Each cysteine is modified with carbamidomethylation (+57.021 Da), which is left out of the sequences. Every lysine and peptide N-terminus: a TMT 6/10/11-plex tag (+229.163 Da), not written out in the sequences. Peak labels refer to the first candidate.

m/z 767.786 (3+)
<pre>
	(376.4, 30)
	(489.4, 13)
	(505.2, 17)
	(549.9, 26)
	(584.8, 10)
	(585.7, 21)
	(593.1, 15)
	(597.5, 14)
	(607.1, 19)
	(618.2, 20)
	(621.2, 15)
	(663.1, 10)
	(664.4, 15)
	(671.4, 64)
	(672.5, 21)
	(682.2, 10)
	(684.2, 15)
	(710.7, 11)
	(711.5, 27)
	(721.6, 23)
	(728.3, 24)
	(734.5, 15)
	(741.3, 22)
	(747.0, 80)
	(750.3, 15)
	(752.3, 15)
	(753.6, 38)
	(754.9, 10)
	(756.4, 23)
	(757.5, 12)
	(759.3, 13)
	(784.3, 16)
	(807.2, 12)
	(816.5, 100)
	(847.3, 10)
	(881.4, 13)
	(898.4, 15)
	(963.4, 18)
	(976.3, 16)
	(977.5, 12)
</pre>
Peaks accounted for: 671.4 = b(4)+ | 728.3 = b(11)++ | 672.5 = b(4)+ iso1 | 607.1 = b(9)++ | 734.5 = y(6)+ | 597.5 = y(5)+ | 881.4 = b(6)+
Peptide matches:
1. VINDPIHGHIELHPLLVR (90%)
Calculated mass: 2300.3320 Da
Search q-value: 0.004
Taxon: Homo sapiens
Residues whose order the peaks leave open: V1-D4, P5-I6, H7-H9, I10-E11, P14-R18

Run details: organism=Homo sapiens. The proteins had been digested by trypsin. The peptide ions were fragmented by CID; the mass spectrometer was Orbitrap Fusion. Fragment tolerance: 0.5 m/z.